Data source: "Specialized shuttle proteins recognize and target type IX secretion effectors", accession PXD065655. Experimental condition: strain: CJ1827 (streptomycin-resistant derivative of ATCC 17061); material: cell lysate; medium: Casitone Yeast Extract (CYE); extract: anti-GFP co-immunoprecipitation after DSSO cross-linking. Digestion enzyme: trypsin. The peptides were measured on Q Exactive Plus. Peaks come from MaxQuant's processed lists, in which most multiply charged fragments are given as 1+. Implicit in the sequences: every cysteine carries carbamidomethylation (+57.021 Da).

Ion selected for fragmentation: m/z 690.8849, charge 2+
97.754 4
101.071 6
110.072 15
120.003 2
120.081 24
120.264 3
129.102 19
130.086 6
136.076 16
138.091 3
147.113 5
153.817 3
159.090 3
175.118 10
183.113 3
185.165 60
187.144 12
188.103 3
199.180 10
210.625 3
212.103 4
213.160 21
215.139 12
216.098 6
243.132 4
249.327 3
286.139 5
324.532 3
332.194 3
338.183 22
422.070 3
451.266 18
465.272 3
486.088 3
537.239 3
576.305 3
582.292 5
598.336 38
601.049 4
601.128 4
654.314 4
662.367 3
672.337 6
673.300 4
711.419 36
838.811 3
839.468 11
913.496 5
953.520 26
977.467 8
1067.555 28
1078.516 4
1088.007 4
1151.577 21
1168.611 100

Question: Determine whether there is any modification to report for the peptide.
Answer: None.

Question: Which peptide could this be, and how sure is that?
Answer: VITNNQLFIYR
How sure: 99%

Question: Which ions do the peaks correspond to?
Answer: 1168.611 is y9; 185.165 is a2; 598.336 is y4; 711.419 is y5; 1067.555 is y8; 953.520 is y7; 120.081 is imm F; 338.183 is y2; 213.160 is b2; 1151.577 is y9-NH3; 451.266 is y3; 136.076 is imm Y; 187.144 is IT-CO internal; 215.139 is IT internal; 839.468 is y6; 175.118 is y1; 216.098 is TN internal; 101.071 is imm Q; 188.103 is TN-CO internal

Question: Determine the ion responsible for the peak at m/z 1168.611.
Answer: m/z 1168.611 is y9: the last 9 residues (TNNQLFIYR), charge 1+.

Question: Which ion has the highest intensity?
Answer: The annotation at m/z 1168.611 is y9, which stands for the last 9 residues (TNNQLFIYR), charge 1+.

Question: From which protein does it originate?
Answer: Efflux transporter periplasmic adaptor subunit (BKM63_18820, A0A1J7CH68), residues 347 to 357; it is shared, with other genes numbering 1.